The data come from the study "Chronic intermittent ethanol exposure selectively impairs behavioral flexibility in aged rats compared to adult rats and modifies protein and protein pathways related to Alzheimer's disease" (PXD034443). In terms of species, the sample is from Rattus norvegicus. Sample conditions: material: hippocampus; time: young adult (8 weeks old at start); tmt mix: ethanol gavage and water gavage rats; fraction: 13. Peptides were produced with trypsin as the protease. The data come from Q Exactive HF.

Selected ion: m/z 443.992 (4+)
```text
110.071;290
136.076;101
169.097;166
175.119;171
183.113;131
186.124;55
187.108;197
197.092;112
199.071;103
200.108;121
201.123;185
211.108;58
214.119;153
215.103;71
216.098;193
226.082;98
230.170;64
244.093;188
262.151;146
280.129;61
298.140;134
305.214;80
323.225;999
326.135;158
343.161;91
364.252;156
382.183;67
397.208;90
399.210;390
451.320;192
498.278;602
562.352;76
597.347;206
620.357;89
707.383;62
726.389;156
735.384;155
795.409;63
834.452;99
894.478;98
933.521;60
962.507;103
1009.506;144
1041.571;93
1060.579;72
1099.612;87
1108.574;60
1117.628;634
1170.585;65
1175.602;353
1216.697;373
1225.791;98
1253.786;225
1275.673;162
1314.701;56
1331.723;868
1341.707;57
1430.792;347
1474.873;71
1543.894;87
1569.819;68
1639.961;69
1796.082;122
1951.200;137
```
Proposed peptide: (tmtpro)-VNEVDVSEVVHSR, 0.99
PTMs: a TMTpro tag on the N-terminus
Molecular formula: C69[13C]7H126N20[15N]2O26
Theoretical neutral mass: 1771.9389 Da
Cleavages seen: 6 of 12
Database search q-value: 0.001
Source protein: Disks large homolog 3 (Dlg3, Q62936)
Location: 204-216
Species: Rattus norvegicus
Neutral mass: 1771.939 Da
Ions assigned: 110.071 (immonium H) | 175.119 (y1) | 200.108 (y3^2) | 262.151 (y2) | 305.214 (whole tag) | 343.161 (NEV internal) | 382.183 (y3-NH3) | 399.210 (y3) | 498.278 (y4) | 597.347 (y5) | 726.389 (y6) | 795.409 (y7-H2O) | 894.478 (y8-H2O) | 1009.506 (y9-H2O) | 1108.574 (y10-H2O) | 1275.673 (b9)